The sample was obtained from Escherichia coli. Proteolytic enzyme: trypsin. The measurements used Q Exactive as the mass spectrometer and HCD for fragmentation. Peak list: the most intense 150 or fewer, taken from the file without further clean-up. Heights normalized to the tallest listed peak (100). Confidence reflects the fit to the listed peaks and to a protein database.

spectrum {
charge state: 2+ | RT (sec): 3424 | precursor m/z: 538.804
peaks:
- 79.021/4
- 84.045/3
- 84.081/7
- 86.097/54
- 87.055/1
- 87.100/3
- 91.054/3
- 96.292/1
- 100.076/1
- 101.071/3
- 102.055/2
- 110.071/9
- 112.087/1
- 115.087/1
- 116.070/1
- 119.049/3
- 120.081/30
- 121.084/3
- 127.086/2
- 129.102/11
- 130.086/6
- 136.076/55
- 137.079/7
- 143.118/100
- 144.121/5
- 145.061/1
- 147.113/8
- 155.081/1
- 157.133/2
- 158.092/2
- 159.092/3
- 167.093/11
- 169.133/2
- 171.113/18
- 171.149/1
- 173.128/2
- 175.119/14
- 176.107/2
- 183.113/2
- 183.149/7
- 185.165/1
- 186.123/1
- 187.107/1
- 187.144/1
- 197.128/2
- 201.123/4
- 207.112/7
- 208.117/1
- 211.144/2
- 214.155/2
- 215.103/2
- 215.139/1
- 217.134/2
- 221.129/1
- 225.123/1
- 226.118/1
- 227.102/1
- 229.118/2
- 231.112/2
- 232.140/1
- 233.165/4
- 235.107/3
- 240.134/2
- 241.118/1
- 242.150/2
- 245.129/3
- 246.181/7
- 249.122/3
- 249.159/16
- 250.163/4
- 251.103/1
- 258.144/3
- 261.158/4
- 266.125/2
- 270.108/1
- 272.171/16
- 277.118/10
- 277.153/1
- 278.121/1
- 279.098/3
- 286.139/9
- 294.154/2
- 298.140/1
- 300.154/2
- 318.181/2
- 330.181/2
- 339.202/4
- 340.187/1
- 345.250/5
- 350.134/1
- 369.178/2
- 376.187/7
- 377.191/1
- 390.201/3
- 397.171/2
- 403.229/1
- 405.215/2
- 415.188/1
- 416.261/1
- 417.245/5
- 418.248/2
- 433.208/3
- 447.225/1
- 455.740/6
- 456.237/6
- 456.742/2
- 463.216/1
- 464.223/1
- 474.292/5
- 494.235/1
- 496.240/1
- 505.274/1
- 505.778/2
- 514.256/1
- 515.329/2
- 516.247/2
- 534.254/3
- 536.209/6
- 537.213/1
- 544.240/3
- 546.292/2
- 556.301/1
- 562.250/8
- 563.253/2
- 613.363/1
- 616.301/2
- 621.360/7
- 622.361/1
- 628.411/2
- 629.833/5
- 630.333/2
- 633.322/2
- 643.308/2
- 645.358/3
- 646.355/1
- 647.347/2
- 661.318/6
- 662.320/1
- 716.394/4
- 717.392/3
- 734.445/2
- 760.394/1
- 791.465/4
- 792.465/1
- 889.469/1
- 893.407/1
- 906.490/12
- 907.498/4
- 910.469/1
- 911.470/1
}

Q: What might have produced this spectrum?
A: AVN[Deamidated]GLFEVVK
Certainty: 0.99

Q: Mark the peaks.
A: {"147.113": "y1", "246.181": "y2", "345.250": "y3", "474.292": "y4", "621.360": "y5", "734.445": "y6", "791.465": "y7", "906.490": "y8", "171.113": "b2", "286.139": "b3", "129.102": "y1-H2O", "130.086": "y1-NH3", "889.469": "y8-NH3", "143.118": "a2", "258.144": "a3", "187.107": "internal VN[Deamidated]-CO", "201.123": "internal EV-CO", "215.103": "internal VN[Deamidated]", "229.118": "internal EV", "233.165": "internal LF-CO", "249.122": "internal FE-CO", "261.158": "internal LF", "277.118": "internal FE", "318.181": "internal GLF", "376.187": "internal FEV", "390.201": "internal LFE", "433.208": "internal N[Deamidated]GLF", "447.225": "internal GLFE", "84.045": "immonium E-H2O", "84.081": "immonium K-NH3", "86.097": "immonium L/I", "102.055": "immonium E", "120.081": "immonium F", "87.100": "immonium L/I M+1", "121.084": "immonium F M+1", "144.121": "a2 M+1", "278.121": "internal FE M+1", "377.191": "internal FEV M+1", "622.361": "y5 M+1", "792.465": "y7 M+1", "907.498": "y8 M+1"}

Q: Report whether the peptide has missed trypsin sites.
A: There are none.

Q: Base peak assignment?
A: For m/z 143.118, the assignment is a2: the first 2 residues (AV), charge 1+, minus CO.

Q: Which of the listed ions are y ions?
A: y1, y2, y3, y4, y5, y6, y7 and y8.